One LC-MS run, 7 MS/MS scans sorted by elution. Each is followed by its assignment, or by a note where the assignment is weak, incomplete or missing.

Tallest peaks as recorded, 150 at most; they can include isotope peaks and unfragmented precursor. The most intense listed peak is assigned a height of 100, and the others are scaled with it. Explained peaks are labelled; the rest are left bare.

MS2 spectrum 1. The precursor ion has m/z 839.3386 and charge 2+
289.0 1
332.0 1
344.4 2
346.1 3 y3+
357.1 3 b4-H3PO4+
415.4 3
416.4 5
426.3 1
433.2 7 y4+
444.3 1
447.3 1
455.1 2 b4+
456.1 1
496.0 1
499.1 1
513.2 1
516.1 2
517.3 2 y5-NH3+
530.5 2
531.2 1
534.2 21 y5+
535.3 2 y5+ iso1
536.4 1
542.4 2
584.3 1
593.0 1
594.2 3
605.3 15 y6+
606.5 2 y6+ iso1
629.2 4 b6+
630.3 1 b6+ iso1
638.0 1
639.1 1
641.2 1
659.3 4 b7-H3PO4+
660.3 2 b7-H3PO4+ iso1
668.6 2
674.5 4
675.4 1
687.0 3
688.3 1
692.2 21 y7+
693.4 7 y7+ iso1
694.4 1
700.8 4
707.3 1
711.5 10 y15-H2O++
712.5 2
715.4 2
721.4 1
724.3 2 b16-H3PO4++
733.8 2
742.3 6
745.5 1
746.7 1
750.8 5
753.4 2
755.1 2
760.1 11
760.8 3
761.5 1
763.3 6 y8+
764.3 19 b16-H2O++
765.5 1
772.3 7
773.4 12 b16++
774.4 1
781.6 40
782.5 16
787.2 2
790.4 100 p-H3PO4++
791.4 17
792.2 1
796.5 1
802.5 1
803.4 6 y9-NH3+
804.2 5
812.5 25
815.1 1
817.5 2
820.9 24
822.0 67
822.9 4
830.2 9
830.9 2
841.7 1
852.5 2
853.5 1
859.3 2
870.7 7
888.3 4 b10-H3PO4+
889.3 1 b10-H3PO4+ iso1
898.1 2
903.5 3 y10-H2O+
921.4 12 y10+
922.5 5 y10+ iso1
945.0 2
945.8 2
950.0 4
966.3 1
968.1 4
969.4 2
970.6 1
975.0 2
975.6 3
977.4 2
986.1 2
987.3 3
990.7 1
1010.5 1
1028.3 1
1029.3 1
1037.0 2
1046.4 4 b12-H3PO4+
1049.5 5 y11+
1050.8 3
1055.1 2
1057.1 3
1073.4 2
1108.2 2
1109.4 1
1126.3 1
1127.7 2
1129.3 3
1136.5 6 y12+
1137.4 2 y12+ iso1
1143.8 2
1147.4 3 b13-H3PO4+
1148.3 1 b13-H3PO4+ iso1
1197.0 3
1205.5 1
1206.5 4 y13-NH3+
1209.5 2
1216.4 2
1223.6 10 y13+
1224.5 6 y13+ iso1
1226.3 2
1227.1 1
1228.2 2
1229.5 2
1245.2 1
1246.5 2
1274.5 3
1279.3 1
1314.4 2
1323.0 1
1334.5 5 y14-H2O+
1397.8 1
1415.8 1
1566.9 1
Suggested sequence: T[Phospho]GSESSQTGASATSGRN
Estimated probability: 50%
Other contenders: TGS[Phospho]ESSQTGASATSGRN, probability 45%
The site of the modification is ambiguous.
Protein's organism: Mus musculus
Observed mass: 1676.663 Da

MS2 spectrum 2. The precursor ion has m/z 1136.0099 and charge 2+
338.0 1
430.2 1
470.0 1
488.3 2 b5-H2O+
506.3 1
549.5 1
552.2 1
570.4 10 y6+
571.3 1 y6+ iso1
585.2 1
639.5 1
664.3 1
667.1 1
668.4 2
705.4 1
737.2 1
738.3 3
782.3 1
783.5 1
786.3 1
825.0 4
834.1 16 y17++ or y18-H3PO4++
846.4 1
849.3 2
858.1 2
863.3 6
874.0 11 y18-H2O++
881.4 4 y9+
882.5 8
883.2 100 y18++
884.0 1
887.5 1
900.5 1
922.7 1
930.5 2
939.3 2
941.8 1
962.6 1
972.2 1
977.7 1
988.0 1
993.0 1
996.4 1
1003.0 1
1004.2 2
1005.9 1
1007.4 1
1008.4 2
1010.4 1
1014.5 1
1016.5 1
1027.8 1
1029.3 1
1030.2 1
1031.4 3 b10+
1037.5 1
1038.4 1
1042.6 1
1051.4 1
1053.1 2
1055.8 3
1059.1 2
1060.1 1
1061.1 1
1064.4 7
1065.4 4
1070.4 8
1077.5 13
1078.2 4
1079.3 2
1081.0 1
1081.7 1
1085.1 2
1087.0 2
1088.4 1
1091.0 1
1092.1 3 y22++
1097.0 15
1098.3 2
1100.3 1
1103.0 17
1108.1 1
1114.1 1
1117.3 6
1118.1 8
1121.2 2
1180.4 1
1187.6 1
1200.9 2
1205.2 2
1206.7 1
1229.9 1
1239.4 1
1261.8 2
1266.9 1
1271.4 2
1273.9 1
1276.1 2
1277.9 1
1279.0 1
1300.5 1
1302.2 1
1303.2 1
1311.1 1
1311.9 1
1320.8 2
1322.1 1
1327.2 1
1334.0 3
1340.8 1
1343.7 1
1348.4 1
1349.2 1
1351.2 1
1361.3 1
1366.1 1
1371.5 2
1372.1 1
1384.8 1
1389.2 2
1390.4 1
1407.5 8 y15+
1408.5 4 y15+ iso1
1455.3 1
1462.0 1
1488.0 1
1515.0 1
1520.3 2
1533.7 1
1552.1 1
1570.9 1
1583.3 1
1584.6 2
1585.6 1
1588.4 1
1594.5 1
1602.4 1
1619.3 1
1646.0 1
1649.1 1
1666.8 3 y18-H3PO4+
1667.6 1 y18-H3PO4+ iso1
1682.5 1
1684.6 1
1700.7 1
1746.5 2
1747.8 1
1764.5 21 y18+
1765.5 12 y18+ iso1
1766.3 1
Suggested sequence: SMSSIPPYPASSLAGSS[Phospho]PPGSGR isolated at M+1
Estimated probability: 95%
Monoisotopic mass: 2269.0086 Da
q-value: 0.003
Protein's organism: Mus musculus
Observed mass: 2270.005 Da (M+1 peak)
Order taken from the database: M2-I5, P6-Y8, P9-A10, S11-A14, G15-S17, P18-R23

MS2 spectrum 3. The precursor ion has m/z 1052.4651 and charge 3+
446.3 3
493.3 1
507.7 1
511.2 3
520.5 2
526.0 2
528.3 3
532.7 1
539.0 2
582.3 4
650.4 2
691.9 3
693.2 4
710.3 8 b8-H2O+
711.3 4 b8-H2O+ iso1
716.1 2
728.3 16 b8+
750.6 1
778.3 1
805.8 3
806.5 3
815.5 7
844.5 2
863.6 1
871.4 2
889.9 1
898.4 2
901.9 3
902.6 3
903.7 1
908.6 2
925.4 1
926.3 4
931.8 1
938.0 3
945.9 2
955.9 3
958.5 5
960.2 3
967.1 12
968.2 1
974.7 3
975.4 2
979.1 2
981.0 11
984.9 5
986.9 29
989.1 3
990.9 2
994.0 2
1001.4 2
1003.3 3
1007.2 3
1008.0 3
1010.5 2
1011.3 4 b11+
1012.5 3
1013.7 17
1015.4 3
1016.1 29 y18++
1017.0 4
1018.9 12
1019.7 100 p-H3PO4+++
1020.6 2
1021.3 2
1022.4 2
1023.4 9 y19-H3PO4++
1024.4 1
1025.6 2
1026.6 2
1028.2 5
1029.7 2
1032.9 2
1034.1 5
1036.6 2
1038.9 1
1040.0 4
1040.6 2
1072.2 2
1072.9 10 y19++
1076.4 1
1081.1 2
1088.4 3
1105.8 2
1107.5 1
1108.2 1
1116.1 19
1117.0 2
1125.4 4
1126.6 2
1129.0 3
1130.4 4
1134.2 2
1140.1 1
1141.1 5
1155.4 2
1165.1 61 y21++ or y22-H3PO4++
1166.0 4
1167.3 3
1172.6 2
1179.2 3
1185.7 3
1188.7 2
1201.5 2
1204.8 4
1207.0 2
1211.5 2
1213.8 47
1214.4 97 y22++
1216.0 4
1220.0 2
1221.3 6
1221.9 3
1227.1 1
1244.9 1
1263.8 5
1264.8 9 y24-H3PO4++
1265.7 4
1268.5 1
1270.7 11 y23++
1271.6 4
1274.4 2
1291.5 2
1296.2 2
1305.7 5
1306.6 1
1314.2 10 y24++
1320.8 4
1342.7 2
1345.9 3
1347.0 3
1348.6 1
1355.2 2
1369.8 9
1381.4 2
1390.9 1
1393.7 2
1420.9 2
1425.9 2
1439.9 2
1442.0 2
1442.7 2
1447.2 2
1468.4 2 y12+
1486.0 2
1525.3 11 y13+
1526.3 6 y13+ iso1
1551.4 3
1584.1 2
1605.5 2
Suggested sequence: LASGAQSIPADIPAHAEGPS[Phospho]S[Phospho]EEEGFAVEK isolated at M+1
Estimated probability: 99%
Monoisotopic mass: 3153.3581 Da
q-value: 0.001
Protein's organism: Mus musculus
Observed mass: 3154.373 Da (M+1 peak)
Order taken from the database: L1-Q6, P9-D11, P13-E17, P19-K30

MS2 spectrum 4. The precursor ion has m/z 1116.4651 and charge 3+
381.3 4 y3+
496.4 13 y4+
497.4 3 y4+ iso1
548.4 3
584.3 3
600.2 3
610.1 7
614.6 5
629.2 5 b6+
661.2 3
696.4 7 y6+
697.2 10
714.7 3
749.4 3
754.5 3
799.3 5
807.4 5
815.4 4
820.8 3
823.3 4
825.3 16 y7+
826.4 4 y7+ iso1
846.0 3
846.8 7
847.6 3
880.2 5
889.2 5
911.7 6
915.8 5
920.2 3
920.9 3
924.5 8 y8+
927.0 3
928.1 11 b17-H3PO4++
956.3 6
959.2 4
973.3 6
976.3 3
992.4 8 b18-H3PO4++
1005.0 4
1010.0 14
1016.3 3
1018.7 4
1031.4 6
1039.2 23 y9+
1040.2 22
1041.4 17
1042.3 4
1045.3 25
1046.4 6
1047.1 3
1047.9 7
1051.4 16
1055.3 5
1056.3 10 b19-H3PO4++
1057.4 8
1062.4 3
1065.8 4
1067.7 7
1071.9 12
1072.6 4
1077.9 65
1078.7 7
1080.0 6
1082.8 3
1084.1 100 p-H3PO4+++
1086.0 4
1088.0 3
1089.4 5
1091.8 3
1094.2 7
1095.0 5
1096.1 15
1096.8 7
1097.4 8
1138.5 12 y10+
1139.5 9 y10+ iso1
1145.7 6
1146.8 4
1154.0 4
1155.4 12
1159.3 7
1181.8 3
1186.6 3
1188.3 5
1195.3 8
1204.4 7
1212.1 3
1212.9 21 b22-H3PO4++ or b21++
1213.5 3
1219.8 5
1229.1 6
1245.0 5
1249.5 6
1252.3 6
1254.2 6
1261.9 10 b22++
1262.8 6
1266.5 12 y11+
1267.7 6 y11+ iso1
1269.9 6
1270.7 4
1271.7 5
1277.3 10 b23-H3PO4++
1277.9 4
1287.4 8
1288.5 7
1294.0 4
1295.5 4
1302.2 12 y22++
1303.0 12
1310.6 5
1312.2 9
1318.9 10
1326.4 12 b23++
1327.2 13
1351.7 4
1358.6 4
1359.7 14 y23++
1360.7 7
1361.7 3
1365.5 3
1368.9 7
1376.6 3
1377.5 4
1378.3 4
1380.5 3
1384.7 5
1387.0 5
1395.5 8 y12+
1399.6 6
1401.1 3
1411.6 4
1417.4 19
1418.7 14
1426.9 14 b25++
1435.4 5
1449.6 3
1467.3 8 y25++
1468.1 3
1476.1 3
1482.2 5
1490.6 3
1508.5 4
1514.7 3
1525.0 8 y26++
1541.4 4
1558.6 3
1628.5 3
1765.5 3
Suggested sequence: ADLDTLDTKGQ[Deamidated]ES[Phospho]SS[Phospho]DQEQVDVESIDFSK
Estimated probability: 30%
Other contenders: ADLDTLDTKGQES[Phospho]SS[Phospho]DQ[Deamidated]EQVDVESIDFSK, probability 20%; ADLDTLDTKGQES[Phospho]S[Phospho]SDQEQVDVESIDFSK isolated at M+1, probability 10%; ADLDTLDTKGQES[Phospho]SS[Phospho]DQEQVDVESIDFSK isolated at M+1, probability 10%; anything else, probability 30%
Observed mass: 3346.373 Da

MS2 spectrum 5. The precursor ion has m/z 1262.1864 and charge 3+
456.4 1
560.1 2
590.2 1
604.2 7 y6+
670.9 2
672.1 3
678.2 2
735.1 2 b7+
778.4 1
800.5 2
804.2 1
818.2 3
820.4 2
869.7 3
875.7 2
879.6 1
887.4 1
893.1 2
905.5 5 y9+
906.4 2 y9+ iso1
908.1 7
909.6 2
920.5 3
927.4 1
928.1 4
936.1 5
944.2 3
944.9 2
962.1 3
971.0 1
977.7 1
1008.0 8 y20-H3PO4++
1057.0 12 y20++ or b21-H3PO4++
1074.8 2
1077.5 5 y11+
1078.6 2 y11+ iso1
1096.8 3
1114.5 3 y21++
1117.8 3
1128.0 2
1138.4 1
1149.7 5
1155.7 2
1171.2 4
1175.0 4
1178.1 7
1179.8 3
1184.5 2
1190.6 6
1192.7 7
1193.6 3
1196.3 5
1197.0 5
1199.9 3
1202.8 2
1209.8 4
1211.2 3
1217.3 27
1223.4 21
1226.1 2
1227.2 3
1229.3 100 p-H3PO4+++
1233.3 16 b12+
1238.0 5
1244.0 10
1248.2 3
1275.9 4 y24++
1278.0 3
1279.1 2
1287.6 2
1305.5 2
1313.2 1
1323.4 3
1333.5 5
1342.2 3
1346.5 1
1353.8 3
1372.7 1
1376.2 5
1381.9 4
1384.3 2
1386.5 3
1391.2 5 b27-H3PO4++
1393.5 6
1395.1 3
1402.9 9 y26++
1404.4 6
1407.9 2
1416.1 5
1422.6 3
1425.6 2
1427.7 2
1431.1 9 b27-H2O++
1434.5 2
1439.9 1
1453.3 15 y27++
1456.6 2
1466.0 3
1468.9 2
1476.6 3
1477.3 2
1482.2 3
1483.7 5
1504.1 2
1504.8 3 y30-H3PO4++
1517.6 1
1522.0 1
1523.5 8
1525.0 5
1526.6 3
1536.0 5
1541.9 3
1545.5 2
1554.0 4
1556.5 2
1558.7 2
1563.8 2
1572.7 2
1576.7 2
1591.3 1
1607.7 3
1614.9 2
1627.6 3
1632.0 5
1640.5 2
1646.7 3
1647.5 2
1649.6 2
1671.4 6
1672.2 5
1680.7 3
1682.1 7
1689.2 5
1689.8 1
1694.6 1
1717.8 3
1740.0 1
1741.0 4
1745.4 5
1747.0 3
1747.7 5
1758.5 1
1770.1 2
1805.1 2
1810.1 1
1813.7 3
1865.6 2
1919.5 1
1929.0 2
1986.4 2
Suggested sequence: SADEC[Carbamidomethyl]DGGSTPRPPEDSLS[Phospho]GDS[Phospho]DVDTASTISLLSGK isolated at M+1
Estimated probability: 45%
Other contenders: SADEC[Carbamidomethyl]DGGSTPRPPEDS[Phospho]LS[Phospho]GDSDVDTASTISLLSGK isolated at M+1, probability 30%; SADEC[Carbamidomethyl]DGGSTPRPPEDS[Phospho]LSGDS[Phospho]DVDTASTISLLSGK isolated at M+1, probability 20%
The site of the modification is ambiguous.
Protein's organism: Mus musculus
Observed mass: 3783.537 Da (M+1 peak)

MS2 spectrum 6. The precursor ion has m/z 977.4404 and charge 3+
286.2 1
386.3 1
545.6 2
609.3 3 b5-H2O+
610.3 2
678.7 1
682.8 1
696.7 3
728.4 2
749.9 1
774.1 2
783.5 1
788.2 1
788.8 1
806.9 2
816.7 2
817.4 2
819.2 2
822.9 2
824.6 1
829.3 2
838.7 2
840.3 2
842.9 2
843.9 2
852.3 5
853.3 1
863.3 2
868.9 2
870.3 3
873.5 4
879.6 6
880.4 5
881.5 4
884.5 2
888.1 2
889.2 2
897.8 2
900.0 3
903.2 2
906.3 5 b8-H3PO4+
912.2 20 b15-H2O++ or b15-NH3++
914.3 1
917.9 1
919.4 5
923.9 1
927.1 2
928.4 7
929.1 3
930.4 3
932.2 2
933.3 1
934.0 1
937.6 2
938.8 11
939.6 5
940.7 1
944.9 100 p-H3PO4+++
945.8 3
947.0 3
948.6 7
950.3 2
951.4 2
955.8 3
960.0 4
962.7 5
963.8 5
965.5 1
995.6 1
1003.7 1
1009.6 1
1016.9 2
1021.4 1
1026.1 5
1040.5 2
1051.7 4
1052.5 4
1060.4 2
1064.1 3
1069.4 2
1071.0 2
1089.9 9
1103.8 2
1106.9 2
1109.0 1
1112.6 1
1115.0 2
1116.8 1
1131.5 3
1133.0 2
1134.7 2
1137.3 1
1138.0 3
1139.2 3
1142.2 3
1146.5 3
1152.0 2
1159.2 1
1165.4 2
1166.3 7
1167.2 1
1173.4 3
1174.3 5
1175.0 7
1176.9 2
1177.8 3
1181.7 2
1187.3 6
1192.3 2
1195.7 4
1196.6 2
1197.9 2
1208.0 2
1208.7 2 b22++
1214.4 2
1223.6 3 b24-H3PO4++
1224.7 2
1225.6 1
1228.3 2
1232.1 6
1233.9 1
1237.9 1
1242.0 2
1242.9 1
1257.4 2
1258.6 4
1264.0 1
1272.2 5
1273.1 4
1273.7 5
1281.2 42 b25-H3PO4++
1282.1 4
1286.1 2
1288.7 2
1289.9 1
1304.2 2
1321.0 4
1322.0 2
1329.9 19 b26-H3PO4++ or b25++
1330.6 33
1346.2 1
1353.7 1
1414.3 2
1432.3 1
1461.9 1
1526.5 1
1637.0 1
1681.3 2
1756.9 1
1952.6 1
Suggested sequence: SFS[Phospho]PKS[Phospho]PLELGEKLS[Phospho]PLPGGPGAGDPR
Estimated probability: 35%
Other contenders: S[Phospho]FS[Phospho]PKSPLELGEKLS[Phospho]PLPGGPGAGDPR, probability 35%; S[Phospho]FSPKS[Phospho]PLELGEKLS[Phospho]PLPGGPGAGDPR, probability 20%; anything else, probability 10%
The site of the modification is ambiguous.
Protein's organism: Mus musculus
Observed mass: 2929.299 Da

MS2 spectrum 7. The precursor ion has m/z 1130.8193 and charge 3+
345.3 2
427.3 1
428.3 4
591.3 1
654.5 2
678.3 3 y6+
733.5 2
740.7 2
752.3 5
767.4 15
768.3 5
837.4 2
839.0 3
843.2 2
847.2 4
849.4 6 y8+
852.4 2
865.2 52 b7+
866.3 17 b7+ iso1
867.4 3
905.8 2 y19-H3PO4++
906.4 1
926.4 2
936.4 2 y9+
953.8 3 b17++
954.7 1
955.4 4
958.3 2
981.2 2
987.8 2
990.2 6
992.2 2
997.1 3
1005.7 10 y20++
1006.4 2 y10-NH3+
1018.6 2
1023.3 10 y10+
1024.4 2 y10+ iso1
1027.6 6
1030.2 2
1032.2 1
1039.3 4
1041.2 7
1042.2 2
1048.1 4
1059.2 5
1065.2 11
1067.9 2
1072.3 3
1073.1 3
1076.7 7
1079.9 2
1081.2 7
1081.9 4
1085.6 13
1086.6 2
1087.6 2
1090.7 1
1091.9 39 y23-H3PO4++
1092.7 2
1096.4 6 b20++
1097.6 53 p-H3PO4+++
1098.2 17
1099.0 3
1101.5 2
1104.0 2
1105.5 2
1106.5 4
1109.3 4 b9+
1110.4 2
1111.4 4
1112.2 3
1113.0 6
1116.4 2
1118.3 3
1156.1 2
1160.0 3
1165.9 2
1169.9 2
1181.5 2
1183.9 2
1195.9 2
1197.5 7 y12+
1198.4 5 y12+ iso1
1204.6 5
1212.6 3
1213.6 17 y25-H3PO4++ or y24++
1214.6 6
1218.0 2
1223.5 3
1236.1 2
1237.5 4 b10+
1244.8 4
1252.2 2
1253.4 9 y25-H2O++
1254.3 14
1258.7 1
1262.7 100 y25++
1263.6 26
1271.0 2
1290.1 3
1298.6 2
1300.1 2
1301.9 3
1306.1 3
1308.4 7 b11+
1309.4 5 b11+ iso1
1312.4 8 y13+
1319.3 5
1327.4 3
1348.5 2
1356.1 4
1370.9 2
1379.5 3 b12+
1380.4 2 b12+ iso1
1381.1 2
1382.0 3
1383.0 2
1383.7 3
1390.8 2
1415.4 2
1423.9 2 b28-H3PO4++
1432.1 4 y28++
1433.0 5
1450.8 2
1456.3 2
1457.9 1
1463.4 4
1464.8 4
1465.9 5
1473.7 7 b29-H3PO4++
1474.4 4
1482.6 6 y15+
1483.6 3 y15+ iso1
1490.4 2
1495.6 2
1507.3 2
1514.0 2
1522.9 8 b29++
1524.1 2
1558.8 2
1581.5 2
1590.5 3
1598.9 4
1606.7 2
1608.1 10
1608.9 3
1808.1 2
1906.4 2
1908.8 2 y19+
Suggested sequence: RSDS[Phospho]PEIPFQAATGS[Phospho]SDGLDSSSSGNSFVGLR isolated at M+2
Estimated probability: 45%
Other contenders: RSDS[Phospho]PEIPFQAATGSS[Phospho]DGLDSSSSGNSFVGLR isolated at M+2, probability 25%; RS[Phospho]DSPEIPFQAATGS[Phospho]SDGLDSSSSGNSFVGLR isolated at M+2, probability 15%; RSDS[Phospho]PEIPFQAAT[Phospho]GSSDGLDSSSSGNSFVGLR isolated at M+2, probability 5%
The site of the modification is ambiguous.
Observed mass: 3389.436 Da (M+2 peak)

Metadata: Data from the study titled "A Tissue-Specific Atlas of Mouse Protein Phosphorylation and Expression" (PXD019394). Sampled organism(s): Mus musculus. Sample details: run type: fraction series; material: testis; extract: phosphopeptides, SCX-IMAC enrichment; fraction: 4. Cleaved with trypsin. Which instrument and fragmentation? LTQ Orbitrap and CID. Expect fragment mass errors of up to 0.5 m/z.